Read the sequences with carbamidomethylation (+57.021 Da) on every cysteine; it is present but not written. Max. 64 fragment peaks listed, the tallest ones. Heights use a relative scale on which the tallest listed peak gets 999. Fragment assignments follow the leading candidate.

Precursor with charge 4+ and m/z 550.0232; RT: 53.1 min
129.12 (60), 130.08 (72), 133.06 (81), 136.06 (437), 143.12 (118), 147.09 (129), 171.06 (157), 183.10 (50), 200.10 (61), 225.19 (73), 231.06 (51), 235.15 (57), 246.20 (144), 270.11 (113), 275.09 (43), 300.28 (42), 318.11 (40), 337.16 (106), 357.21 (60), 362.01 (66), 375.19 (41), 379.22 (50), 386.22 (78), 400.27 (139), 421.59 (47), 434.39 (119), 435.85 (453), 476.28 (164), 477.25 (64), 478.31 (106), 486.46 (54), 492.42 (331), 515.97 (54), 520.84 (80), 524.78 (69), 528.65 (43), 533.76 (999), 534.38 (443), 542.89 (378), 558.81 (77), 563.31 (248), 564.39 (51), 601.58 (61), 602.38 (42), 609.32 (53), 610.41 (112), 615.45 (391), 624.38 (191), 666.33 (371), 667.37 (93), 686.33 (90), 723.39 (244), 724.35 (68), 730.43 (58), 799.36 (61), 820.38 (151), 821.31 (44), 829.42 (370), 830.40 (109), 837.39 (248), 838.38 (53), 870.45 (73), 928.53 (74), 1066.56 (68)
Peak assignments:
- 147.09: y1 +K
- 246.20: y2 +V
- 375.19: y3 +E
- 476.28: y4 +T
- 563.31: y5 +S
- 723.39: y6 +C
- 837.39: y7 +N
- 200.10: b2 +AQ
- 337.16: b3 +H
- 275.09: b5++ +PD
- 686.33: b6 +H
- 799.36: b7 +I
- 400.27: b7++
- 870.45: b8 +A
- 435.85: b8++
- 492.42: b9++ +L
- 542.89: b10++ +T
- 624.38: b11++ +Y
- 129.12: y1-H2O
- 130.08: y1-NH3
- 357.21: y3-H2O
- 820.38: y7-NH3
- 183.10: b2-NH3
- 1066.56: b10-H2O
- 533.76: b10-H2O++
- 615.45: b11-H2O++
- 136.06: imm. Y
- 477.25: y4 M+1
- 564.39: y5 M+1
- 724.35: y6 M+1
- 821.31: y7-NH3 M+1
- 838.38: y7 M+1
ID: AQHPDHIALTYINCSTEVK (near certain)
Intensity explained: 63%; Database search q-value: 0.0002; Precursor neutral mass: 2196.064 Da; Residues whose order the peaks leave open: A1-Q2, P4-D5

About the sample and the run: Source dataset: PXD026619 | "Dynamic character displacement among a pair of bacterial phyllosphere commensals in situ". Organisms in this study: Rhizobium sp. Leaf68 and Sphingomonas sp. Leaf257. Two leaf commensal bacteria, Sphingomonas Leaf257 and Rhizobium Leaf68, were recovered from Arabidopsis phyllosphere after mono- or co-colonization and their proteomes compared. Growth on agar served as a reference to in planta conditions. The aim was to test whether co-occurrence shifts proteome allocation. Protease for the digest: trypsin. MS/MS on Orbitrap Fusion, fragmentation by HCD. Expect fragment mass errors of up to 0.5 m/z.